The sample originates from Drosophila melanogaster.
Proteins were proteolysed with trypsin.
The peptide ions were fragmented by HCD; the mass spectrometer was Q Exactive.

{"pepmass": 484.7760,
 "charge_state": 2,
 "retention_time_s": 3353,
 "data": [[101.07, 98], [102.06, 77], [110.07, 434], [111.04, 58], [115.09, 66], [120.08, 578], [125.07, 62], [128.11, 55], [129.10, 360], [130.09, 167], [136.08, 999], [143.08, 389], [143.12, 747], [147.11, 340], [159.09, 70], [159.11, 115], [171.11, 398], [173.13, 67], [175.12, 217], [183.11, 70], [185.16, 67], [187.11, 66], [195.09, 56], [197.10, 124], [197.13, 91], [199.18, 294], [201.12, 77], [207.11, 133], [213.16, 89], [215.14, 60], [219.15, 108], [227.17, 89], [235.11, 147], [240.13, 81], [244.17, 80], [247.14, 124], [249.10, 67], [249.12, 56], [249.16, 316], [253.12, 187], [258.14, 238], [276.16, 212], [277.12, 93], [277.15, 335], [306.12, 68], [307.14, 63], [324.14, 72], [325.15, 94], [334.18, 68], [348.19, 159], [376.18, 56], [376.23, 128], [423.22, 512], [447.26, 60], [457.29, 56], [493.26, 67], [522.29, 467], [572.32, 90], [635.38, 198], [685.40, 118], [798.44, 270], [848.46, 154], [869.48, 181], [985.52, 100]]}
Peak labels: 147.11 (y1), 276.16 (y2), 423.22 (y3), 522.29 (y4), 635.38 (y5), 798.44 (y6), 869.48 (y7), 171.11 (b2), 334.18 (b3), 447.26 (b4), 129.10 (y1-H2O), 130.09 (y1-NH3), 258.14 (y2-H2O), 143.12 (a2), 185.16 (internal IV-CO), 207.11 (internal AY-CO), 213.16 (internal IV), 219.15 (internal VF-CO), 235.11 (internal AY), 247.14 (internal VF), 249.12 (internal FE-CO), 249.16 (internal YI-CO), 277.12 (internal FE), 277.15 (internal YI), 348.19 (internal AYI), 102.06 (immonium E), 120.08 (immonium F), 136.08 (immonium Y)
Suggested sequence: VAYIVFEK
Posterior probability: 99%
Alternatives: none found
PTMs: none
Calculated monoisotopic mass: 967.5379 Da
Error: -0.4 ppm
Cleavages seen: 7 of 7
From protein: LD29822p (Rrp7, Q9VMJ1)
Position in protein: 104-111
Species: Drosophila melanogaster
Precursor neutral mass: 967.537 Da